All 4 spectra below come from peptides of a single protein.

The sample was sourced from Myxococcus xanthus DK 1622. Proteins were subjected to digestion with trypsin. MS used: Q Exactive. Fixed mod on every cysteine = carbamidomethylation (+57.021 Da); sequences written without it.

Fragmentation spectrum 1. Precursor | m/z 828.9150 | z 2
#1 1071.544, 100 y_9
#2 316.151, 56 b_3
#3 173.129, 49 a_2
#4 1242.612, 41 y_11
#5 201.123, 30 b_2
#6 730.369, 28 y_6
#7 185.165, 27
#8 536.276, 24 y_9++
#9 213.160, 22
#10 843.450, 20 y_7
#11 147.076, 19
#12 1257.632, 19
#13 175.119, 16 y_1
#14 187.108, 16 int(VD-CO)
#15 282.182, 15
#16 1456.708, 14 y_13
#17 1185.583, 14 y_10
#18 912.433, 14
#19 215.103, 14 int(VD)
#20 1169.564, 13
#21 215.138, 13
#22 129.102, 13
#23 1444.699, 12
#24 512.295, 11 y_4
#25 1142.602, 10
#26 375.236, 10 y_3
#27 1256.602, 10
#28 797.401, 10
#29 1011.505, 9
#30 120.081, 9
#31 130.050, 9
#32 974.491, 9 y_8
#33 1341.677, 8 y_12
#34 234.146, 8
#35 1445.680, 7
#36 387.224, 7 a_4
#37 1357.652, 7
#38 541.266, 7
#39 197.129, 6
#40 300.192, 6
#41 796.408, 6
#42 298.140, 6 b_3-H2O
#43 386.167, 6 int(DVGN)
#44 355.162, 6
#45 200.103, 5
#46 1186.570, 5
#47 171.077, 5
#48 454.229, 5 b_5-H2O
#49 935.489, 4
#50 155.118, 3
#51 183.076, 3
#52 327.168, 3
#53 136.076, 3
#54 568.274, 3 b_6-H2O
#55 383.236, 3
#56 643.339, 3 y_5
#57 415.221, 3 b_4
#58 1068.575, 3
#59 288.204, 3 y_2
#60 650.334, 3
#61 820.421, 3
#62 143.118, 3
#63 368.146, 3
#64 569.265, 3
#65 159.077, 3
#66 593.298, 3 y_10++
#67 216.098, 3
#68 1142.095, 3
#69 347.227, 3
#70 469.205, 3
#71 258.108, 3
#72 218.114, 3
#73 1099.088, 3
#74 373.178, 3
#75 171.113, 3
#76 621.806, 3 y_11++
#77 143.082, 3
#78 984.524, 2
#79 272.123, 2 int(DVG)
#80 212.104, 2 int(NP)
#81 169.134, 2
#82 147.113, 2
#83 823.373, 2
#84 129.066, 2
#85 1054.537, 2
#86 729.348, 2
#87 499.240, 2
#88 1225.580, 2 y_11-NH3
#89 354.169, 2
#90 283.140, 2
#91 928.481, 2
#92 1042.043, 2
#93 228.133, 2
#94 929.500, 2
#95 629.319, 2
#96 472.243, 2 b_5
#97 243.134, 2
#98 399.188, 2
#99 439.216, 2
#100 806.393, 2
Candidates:
- TVDVGNPMLSMHSIR - very high, 99%

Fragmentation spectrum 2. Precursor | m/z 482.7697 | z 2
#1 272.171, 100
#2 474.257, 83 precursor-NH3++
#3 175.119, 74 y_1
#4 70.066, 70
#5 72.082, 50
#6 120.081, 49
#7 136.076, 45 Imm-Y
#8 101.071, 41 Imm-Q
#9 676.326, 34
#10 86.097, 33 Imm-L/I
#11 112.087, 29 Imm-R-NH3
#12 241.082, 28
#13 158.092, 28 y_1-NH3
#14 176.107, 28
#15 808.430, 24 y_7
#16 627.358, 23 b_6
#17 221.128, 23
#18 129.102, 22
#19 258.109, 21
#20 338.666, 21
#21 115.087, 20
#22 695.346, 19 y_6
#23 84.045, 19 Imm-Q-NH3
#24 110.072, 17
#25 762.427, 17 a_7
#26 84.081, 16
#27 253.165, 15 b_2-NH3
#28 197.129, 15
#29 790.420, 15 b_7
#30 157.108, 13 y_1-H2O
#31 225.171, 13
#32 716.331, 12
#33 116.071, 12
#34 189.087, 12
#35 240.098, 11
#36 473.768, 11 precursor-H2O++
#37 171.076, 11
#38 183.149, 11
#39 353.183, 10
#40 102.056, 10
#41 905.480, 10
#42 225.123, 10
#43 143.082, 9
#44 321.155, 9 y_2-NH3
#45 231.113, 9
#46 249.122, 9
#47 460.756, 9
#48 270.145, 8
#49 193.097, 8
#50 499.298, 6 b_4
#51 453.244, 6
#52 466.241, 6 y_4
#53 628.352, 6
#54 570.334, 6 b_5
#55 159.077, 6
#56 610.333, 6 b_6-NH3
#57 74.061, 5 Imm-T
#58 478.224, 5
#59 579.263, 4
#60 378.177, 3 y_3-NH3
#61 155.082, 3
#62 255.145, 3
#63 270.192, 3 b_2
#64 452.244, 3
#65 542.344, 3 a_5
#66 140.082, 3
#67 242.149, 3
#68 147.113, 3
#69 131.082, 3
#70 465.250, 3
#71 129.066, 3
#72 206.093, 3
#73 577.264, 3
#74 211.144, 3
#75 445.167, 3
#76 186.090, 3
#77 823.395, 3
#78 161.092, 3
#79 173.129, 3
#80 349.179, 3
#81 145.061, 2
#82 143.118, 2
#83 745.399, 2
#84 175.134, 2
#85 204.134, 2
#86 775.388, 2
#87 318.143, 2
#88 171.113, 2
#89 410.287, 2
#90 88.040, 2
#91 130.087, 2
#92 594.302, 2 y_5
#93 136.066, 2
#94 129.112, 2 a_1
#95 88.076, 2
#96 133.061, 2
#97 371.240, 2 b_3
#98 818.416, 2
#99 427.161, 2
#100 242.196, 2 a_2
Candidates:
- RLTQAGYR - very high, 99%

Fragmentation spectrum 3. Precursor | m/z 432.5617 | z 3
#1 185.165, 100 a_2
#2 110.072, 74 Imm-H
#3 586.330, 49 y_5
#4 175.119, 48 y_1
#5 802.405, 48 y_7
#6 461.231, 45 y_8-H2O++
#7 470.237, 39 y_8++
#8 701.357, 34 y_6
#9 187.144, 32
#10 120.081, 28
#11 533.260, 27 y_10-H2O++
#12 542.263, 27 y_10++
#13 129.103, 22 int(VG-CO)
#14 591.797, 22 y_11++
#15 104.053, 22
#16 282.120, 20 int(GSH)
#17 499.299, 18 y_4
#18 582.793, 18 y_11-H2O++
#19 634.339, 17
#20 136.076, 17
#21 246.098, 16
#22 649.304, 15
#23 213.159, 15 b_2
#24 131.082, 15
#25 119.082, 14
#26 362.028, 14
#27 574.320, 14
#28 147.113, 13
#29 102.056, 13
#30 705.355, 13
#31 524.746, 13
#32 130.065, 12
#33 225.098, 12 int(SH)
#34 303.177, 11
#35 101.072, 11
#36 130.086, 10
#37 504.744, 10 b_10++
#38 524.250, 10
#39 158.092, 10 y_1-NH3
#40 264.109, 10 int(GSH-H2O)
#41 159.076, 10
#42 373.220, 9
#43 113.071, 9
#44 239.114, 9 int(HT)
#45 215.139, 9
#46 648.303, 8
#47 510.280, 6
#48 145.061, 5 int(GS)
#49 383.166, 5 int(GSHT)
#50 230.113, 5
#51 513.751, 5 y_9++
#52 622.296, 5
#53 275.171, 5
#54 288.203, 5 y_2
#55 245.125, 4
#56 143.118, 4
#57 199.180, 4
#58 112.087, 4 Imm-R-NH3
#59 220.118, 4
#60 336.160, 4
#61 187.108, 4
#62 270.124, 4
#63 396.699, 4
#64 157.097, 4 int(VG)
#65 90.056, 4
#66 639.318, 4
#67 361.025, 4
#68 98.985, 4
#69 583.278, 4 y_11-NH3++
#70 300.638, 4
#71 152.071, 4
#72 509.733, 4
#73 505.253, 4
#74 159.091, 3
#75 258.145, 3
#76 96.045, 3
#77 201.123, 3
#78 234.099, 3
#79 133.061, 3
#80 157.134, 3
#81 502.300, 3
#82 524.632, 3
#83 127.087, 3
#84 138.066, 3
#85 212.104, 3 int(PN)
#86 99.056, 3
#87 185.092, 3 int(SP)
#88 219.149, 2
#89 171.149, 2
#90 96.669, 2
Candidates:
- LVGSHTDSPNLR - very high, 99%

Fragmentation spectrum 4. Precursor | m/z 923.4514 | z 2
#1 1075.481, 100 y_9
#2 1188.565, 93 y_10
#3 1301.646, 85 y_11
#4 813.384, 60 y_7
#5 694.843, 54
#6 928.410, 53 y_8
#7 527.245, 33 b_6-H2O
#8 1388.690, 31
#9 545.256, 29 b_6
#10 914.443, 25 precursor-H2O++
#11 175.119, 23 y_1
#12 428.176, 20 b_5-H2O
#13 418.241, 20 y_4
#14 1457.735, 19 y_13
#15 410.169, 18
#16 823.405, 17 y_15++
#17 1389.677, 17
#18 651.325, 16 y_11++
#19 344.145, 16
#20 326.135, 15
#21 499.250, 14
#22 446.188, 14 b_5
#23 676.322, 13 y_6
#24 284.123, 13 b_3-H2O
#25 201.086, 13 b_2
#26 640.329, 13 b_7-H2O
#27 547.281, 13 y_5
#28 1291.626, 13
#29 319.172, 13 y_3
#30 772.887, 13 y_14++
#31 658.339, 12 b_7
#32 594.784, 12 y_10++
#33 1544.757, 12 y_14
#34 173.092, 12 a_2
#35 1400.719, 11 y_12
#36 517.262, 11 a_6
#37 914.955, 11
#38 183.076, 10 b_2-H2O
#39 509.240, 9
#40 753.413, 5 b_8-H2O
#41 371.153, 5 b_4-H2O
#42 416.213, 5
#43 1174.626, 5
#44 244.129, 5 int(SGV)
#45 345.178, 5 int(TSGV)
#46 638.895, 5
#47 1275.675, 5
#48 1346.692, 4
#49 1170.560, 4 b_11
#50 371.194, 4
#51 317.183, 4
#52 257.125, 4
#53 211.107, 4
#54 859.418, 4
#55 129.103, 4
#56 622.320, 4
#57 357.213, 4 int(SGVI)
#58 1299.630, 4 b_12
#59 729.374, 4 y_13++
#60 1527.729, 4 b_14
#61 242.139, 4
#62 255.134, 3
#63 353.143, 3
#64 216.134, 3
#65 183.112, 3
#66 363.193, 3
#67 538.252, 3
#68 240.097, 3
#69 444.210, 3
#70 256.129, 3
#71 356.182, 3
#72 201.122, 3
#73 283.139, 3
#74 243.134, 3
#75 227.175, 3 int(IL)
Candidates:
- EATSGVILFDHEEVGSR - very high, 99%

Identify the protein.
M18 family aminopeptidase (MXAN_2382, Q1D9S1).

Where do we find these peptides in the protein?
RLTQAGYR (46-53), LVGSHTDSPNLR (95-106), EATSGVILFDHEEVGSR (274-290), TVDVGNPMLSMHSIR (415-429).

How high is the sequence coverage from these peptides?
52 of 450 residues (12%).